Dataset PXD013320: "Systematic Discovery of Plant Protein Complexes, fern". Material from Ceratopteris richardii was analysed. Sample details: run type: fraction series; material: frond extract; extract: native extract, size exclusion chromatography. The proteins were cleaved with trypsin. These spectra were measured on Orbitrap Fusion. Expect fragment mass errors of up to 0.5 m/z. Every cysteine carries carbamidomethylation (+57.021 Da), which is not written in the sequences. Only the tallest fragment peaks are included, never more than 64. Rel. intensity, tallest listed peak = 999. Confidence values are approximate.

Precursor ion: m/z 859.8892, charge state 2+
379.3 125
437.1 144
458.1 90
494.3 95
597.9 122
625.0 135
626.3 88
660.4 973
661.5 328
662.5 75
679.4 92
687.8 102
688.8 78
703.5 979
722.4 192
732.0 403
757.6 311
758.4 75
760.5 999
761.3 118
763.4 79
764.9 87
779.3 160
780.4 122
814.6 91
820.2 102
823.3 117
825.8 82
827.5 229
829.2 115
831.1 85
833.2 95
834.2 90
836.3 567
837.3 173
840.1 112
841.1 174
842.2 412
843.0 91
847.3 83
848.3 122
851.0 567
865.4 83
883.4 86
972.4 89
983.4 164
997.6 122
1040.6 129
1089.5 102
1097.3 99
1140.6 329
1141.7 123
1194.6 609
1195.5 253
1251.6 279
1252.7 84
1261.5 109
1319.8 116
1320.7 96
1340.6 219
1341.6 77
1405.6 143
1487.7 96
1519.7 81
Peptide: AQGGPGGPGGFGGPMDFGR
Chance of being right: 99%
Intensity explained: 55%
Bonds covered: 14 of 18
Measured neutral mass: 1717.764 Da
Marked peaks:
379.3 125 y3
437.1 144 ?
458.1 90 ?
494.3 95 y4
597.9 122 y12++
625.0 135 ?
626.3 88 ?
660.4 973 ?
661.5 328 ?
662.5 75 ?
679.4 92 b9
687.8 102 ?
688.8 78 ?
703.5 979 y15++
722.4 192 y6
732.0 403 y16++
757.6 311 ?
758.4 75 ?
760.5 999 y17++
761.3 118 ?
763.4 79 ?
764.9 87 ?
779.3 160 y7
780.4 122 ?
814.6 91 ?
820.2 102 ?
823.3 117 ?
825.8 82 ?
827.5 229 ?
829.2 115 ?
831.1 85 ?
833.2 95 ?
834.2 90 ?
836.3 567 y8
837.3 173 y8 13C
840.1 112 ?
841.1 174 ?
842.2 412 ?
843.0 91 ?
847.3 83 ?
848.3 122 ?
851.0 567 prec-H2O++
865.4 83 b11-H2O
883.4 86 b11
972.4 89 ?
983.4 164 y9
997.6 122 b13
1040.6 129 y10
1089.5 102 ?
1097.3 99 y11
1140.6 329 ?
1141.7 123 ?
1194.6 609 y12
1195.5 253 y12 13C
1251.6 279 y13
1252.7 84 y13 13C
1261.5 109 ?
1319.8 116 ?
1320.7 96 ?
1340.6 219 b16
1341.6 77 b16 13C
1405.6 143 y15
1487.7 96 b17
1519.7 81 y17